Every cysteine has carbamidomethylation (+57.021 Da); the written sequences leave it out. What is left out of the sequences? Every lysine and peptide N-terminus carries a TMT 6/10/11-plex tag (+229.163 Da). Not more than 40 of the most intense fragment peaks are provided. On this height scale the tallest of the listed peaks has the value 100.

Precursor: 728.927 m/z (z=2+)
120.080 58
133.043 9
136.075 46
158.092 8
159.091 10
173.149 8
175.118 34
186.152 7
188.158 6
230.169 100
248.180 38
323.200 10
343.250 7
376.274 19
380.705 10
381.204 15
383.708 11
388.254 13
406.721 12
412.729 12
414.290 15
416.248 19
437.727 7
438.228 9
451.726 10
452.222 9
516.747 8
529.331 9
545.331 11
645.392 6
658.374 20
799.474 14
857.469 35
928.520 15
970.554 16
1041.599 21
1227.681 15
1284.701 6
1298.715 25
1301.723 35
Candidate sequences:
#1 WLEAQIIQAR: 0.99
PTMs: only the fixed ones
Monoisotopic mass: 1455.8401 Da
Share of listed intensity explained: 42%
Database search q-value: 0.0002
Protein: Coiled-coil and C2 domain-containing protein 1B (CC2D1B, Q5T0F9)
Protein positions: 572-581
Fragment annotation: 175.118 y1 +R | 799.474 y7 | 928.520 y8 +E | 1041.599 y9 +L | 416.248 b1 +W | 529.331 b2 +L | 658.374 b3 +E | 857.469 b5 +AQ | 970.554 b6 +I | 158.092 y1-17 | 388.254 a1 | 159.091 imm W | 230.169 cleaved tag

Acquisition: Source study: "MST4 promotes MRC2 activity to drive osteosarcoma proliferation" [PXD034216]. Sample source (organism): Homo sapiens. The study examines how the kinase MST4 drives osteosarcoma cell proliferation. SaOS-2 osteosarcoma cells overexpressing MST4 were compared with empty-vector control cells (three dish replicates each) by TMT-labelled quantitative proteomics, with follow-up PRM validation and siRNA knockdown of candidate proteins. The sample: strain: SaOS-2; material: osteosarcoma cells; tmt mix: MST4 overexpression and empty vector control, three replicates each. Enzyme used for proteolysis: trypsin. Fragmentation: HCD; instrument: Orbitrap Fusion.